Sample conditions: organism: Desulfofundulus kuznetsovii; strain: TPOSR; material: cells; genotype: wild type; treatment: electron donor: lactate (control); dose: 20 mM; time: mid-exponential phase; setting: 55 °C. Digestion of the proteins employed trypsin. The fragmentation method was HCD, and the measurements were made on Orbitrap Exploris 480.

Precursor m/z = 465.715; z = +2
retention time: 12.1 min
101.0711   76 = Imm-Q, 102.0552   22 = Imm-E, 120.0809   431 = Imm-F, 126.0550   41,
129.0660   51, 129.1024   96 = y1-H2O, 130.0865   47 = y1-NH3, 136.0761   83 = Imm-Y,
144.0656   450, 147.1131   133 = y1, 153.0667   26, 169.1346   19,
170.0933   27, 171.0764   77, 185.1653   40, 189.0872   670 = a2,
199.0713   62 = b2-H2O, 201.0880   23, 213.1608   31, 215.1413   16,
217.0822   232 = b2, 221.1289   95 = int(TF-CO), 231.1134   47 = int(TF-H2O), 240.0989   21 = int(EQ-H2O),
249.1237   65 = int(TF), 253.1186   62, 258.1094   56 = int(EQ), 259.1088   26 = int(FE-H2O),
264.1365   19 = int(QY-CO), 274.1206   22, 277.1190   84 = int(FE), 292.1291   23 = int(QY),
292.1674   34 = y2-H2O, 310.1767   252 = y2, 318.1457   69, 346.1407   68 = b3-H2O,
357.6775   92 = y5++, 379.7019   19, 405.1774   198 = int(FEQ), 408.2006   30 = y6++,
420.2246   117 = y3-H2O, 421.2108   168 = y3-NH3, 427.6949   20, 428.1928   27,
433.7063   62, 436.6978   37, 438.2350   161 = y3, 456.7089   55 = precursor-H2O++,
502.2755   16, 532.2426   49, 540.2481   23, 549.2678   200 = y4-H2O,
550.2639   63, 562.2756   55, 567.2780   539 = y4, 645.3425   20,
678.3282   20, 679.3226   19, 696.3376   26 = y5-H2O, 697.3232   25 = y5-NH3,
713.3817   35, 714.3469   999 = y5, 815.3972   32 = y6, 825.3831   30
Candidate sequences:
* DTFEQYK 0.99
PTMs: none | Intensity explained: 79% | Cleavages seen: 6 of 6 | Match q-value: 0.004 | Observed mass: 929.415 Da | Termini: one end was not made by the enzyme | Stretches of unproven order: none